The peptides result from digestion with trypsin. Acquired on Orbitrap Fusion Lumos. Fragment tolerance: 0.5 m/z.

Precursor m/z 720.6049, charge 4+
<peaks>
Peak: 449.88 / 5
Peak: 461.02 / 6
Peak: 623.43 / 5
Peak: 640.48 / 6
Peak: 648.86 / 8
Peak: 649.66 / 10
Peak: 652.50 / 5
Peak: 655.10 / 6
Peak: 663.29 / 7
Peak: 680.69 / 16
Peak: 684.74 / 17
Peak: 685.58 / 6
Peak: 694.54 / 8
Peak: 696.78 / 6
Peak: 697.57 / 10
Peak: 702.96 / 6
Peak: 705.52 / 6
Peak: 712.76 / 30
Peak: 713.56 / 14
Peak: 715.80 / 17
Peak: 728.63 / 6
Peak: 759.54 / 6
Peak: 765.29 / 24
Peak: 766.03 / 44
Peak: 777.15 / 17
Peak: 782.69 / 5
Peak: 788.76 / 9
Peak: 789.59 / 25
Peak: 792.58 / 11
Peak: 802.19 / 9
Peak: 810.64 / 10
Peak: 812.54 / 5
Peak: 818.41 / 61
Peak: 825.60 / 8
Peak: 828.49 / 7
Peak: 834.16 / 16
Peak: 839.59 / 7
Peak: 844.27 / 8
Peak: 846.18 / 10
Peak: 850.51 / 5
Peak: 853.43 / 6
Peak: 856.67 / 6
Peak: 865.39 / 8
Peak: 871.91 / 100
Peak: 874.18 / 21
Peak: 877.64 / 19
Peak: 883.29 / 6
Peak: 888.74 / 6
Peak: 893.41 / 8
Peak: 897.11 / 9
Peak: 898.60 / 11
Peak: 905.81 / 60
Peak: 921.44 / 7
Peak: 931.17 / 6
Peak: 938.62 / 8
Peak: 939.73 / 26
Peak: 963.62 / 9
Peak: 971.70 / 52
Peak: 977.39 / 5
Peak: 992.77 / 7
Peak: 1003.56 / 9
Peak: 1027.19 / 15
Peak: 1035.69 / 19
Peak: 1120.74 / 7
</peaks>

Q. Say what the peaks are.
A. 705.52 [y6], 712.76 [y14++], 777.15 [y15++ +Q], 834.16 [y16++ +N], 877.64 [y17++ +S], 905.81 [y18++ +G], 971.70 [y19++ +M], 1035.69 [y20++ +Q], 1120.74 [y22++ +GL], 818.41 [y24+++ +VI], 640.48 [b6], 697.57 [b7 +G], 810.64 [b8 +L], 938.62 [b9 +Q], 623.43 [b6-NH3], 792.58 [b16++ or b8-H2O]

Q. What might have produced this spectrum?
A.
1. QGKNVIGLQMGSNQGASQAGM[Oxidation]TGYGRPR (prob. 98%)

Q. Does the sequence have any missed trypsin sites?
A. 1 missed: after K3.

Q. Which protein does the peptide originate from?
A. Transgelin (TAGLN, A0ABM5EQP8), residues 191 to 218.

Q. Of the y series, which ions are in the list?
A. y6, y14, y15, y16, y17, y18, y19, y20, y22 and y24.

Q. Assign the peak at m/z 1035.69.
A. That's y20++ at m/z 1035.69, in other words the last 20 residues (QMGSNQGASQAGMTGYGRPR), charge 2+.